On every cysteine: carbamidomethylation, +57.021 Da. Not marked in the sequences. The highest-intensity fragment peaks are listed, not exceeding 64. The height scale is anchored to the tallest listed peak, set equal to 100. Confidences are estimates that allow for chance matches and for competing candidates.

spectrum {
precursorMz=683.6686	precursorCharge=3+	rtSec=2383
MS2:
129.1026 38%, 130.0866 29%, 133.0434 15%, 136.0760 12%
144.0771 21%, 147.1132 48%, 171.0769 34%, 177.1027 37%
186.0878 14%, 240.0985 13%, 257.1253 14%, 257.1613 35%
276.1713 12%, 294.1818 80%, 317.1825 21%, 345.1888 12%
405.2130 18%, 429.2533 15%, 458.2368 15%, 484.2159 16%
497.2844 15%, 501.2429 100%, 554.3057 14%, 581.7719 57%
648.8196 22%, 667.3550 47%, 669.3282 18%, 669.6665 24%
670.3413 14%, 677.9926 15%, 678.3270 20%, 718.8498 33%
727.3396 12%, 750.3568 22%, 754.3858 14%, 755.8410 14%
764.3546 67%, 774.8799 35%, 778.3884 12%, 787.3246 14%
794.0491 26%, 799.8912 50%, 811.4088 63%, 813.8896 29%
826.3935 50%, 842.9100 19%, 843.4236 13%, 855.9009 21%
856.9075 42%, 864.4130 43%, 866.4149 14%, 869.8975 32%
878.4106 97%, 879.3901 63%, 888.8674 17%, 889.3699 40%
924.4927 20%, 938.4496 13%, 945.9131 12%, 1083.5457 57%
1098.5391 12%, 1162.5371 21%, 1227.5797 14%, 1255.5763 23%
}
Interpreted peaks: 129.1026 [y1-H2O]; 130.0866 [y1-NH3]; 133.0434 [imm. C(cam)]; 147.1132 [y1]; 276.1713 [y2-H2O]; 294.1818 [y2]; 405.2130 [y3-H2O]; 484.2159 [b4-NH3]; 501.2429 [b4]; 648.8196 [b12^2]; 677.9926 [precursor-NH3^3]; 678.3270 [precursor-NH3^3 isotope]; 727.3396 [b6]; 755.8410 [b14-NH3^2]; 764.3546 [b14^2]; 774.8799 [y14^2]; 813.8896 [b15^2]; 866.4149 [b7-NH3]; 869.8975 [b16-NH3^2]; 878.4106 [b16^2]
ID: (+43.01)-SVRDPERPGTSAACVEFK, probability 35%

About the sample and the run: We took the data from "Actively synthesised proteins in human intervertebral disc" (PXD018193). Sampled organism(s): Homo sapiens. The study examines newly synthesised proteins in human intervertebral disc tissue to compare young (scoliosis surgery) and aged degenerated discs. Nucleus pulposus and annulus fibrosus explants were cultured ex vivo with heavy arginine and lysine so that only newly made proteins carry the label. Sample details: material: annulus fibrosus; clinical group: adolescent idiopathic scoliosis (young, non-degenerated); treatment: ex vivo explant culture with heavy arginine and lysine in hypoxia (1% oxygen); time: 7 days; medium: arginine- and lysine-free alpha-MEM with 10% dialysed FBS, Arg6 and Lys4. The digesting enzyme was trypsin. The peptide ions were fragmented by HCD; the mass spectrometer was Orbitrap Fusion Lumos.